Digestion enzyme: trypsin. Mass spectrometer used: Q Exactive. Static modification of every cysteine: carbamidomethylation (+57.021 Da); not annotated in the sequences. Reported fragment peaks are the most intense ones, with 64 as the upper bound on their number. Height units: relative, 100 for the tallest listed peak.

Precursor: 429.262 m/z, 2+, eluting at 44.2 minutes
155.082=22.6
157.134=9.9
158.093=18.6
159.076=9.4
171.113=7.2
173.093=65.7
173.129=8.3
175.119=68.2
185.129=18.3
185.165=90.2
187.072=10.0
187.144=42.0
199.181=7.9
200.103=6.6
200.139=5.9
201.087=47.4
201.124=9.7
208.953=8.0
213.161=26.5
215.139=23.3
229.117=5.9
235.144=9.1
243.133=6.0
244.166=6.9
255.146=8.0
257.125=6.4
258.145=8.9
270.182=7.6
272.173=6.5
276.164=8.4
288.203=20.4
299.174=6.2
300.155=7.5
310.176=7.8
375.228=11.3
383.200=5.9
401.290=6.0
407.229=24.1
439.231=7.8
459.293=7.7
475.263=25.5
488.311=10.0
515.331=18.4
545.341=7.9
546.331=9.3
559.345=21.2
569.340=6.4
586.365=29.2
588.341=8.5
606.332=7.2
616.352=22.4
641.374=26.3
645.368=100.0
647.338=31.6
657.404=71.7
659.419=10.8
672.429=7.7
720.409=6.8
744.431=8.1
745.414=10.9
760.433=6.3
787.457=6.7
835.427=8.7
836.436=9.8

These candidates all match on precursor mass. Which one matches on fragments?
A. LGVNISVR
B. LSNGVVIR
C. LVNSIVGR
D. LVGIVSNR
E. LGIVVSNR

D.

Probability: 95%
Peak assignments:
- y6, 645.368
- a2, 185.165
- y1, 175.119
- b2, 213.161
- y4, 475.263
- y1-17, 158.093
- y5, 588.341
- y7, 744.431
- b3, 270.182